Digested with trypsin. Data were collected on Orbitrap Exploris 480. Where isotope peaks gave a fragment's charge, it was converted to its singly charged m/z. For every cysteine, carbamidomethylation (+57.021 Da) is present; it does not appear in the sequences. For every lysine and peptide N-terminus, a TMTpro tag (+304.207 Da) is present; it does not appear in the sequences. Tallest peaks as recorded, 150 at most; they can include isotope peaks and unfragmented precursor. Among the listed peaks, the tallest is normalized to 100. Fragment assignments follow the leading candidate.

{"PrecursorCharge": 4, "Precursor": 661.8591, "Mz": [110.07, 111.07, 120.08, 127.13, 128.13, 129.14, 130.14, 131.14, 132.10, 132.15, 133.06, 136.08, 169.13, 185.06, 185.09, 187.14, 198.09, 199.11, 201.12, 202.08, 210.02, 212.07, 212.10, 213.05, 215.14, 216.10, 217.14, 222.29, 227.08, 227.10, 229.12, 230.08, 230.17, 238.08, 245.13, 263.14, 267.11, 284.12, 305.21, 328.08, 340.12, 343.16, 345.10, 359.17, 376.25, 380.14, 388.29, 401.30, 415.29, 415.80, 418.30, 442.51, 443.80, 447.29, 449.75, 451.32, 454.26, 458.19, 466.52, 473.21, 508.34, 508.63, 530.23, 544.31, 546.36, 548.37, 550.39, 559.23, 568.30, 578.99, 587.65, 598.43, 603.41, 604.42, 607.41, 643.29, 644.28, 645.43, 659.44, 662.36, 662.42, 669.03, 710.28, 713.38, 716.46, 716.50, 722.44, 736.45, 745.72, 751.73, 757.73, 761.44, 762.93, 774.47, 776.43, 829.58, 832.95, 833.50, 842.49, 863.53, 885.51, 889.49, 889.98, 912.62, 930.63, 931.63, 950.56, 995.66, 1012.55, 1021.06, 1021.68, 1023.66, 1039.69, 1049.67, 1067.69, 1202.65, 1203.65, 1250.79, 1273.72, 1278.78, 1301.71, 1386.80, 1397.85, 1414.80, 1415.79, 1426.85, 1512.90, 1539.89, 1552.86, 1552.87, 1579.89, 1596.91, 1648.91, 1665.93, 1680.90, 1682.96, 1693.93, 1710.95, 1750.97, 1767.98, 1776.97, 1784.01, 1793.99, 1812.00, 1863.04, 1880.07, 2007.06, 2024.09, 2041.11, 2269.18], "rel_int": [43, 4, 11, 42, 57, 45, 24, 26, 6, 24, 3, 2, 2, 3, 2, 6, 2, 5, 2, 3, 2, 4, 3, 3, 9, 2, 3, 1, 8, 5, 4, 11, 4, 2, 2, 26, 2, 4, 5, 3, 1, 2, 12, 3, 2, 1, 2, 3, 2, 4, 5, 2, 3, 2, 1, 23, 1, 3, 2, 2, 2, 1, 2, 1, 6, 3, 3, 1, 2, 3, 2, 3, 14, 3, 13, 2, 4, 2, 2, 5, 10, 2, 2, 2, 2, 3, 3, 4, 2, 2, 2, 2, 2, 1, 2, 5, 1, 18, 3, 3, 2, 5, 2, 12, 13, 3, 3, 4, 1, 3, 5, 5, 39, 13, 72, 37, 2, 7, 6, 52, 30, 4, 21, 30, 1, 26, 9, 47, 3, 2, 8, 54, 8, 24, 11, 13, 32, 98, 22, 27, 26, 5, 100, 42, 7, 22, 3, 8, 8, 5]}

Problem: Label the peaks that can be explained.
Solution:
y1 +K: 451.32
y2 +V: 550.39
y3 +G: 607.41
y4 +E: 736.45
y5 +P: 833.50
b1 +L: 418.30
b2 +Q: 546.36
b3 +L: 659.44
b4 +G: 716.46
b5 +F: 863.53
b6 +S: 950.56
b7^2 +H: 544.31
b8 +D: 1202.65
b9 +V: 1301.71
b10 +I: 1414.80
b11^2 +H: 776.43
b12 +E: 1680.90
y10-NH3^2: 713.38
a9: 1273.72
a10: 1386.80
H immonium: 110.07
F immonium: 120.08
tag ion: 305.21
tag reporter: 127.13
tag reporter: 128.13
tag reporter: 129.14
tag reporter: 130.14
tag reporter: 131.14
tag reporter: 132.15
H immonium 13C: 111.07
b8 13C: 1203.65
b10 13C: 1415.79

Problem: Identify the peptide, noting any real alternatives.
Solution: {"LQLGFSHDVIHEMPEGVK": "highly likely"}

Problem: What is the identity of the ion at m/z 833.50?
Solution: Peak at m/z 833.50, assigned y5: the last 5 residues (PEGVK), charge 1+.

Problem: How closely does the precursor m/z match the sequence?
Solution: Theory gives m/z 661.8658; the error is then -10.1 ppm.

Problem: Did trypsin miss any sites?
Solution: Missed cleavages: none.

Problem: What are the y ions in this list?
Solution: y1, y2, y3, y4 and y5.